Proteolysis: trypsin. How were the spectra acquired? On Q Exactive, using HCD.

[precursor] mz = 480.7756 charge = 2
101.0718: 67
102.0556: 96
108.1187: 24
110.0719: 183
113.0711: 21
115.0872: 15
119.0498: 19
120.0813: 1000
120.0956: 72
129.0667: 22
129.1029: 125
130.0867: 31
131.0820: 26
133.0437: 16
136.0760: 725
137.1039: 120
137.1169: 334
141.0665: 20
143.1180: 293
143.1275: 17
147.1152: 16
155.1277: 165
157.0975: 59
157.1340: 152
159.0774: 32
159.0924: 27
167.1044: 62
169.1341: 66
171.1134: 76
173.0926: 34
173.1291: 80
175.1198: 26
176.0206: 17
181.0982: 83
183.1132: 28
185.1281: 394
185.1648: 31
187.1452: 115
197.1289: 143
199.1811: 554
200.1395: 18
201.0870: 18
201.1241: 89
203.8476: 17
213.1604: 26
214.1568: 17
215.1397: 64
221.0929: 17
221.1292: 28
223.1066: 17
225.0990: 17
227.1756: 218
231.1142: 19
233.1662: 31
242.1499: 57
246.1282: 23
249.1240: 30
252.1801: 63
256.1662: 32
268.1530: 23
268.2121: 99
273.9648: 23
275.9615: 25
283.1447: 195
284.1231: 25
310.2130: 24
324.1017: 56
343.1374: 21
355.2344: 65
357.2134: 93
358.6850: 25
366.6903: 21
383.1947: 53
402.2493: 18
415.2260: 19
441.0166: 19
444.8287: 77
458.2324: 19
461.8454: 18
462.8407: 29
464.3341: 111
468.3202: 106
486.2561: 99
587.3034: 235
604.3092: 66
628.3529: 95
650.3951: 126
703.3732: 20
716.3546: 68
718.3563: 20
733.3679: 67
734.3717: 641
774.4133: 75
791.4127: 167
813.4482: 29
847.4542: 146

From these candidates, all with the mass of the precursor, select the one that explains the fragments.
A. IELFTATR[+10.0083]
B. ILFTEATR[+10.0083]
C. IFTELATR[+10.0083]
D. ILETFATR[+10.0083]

B
Matched b and y ions per candidate: 3 for A, 7 for B, 3 for C and 5 for D.

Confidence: almost certain
Fragment annotation:
ion	m/z
E immonium	102.0556
F immonium	120.0813
y1	185.1281
a2	199.1811
b2	227.1756
y3	357.2134
y6-H2O^2	358.6850
y7-H2O^2	415.2260
y4	486.2561
y5	587.3034
y6-H2O	716.3546
y6	734.3717
y7	847.4542